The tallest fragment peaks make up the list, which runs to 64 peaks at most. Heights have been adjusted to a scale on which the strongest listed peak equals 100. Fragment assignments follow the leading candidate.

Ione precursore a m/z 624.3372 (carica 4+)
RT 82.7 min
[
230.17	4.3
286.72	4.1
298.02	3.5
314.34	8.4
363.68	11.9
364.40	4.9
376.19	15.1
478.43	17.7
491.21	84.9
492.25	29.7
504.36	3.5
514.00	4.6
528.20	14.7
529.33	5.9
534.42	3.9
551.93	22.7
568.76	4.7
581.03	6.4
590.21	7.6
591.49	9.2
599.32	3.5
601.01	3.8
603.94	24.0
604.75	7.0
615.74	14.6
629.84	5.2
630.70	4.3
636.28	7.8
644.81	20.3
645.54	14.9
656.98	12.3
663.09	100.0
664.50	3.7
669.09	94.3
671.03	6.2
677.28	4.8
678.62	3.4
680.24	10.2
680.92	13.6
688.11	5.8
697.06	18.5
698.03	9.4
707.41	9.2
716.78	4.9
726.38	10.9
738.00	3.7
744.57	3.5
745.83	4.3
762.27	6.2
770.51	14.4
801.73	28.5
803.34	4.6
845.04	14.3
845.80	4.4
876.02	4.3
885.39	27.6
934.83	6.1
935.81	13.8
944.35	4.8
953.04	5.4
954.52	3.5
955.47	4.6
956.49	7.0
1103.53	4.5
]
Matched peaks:
491.21 → y2
492.25 → y2+i
801.73 → b12^2
885.39 → y13^2
603.94 → y9^2
551.93 → b8^2
644.81 → b9^2
697.06 → y10^2
478.43 → b7^2
376.19 → y1
528.20 → b3
770.51 → y11^2
845.04 → b13^2
363.68 → b5^2
726.38 → b5
680.24 → b10^2
314.34 → b4^2
590.21 → y3
529.33 → b3+i
953.04 → b15^2
677.28 → y4
955.47 → b7
Rank 1: [TMT6plex]-LNAVVNDFWAEISESVDK[TMT6plex] (99%)
Chemical formula: C107[13C]8H178N24[15N]2O35
Calculated monoisotopic mass: 2493.3157 Da
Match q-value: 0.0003
Source protein: 26S proteasome non-ATPase regulatory subunit 1 (PSMD1, Q99460)
Species: Homo sapiens
Precursor neutral mass: 2493.320 Da
Residues whose order the peaks leave open: L1-A3, N6-D7, E11-I12

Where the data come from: Sample: Homo sapiens. The sample: material: cell line lysate. The protease here was trypsin. Spectra were acquired by CID fragmentation; the instrument was Orbitrap Fusion. Low-resolution MS/MS; allow 0.5 m/z on fragment masses.